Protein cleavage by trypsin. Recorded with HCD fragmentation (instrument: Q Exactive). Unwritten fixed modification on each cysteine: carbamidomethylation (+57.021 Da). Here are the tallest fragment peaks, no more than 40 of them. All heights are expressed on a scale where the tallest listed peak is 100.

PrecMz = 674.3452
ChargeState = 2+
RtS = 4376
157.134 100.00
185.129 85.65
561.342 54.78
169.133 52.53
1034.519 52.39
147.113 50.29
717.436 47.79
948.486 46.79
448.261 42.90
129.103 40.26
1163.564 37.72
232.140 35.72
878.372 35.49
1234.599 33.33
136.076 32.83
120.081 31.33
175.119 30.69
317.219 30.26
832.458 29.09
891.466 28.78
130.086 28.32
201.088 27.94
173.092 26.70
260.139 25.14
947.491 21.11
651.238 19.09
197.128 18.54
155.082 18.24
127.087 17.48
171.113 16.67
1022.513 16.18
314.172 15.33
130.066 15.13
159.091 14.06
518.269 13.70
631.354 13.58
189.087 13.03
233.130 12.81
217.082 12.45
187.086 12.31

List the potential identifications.
IAESDDGVLMGIK (near certain)

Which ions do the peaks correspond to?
{"y_1-18": 129.103, "y_1-17": 130.086, "y_1": 147.113, "a_2": 157.134, "int. GI": 171.113, "int. AE-28": 173.092, "b_2": 185.129, "int. ES-28": 189.087, "int. AE": 201.088, "int. ES": 217.082, "b_3": 314.172, "y_3": 317.219, "y_4": 448.261, "y_5": 561.342, "y_7": 717.436, "y_8": 832.458, "y_9": 947.491, "y_10": 1034.519, "y_11": 1163.564, "y_12": 1234.599}

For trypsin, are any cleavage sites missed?
None were missed.

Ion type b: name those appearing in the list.
b2 and b3.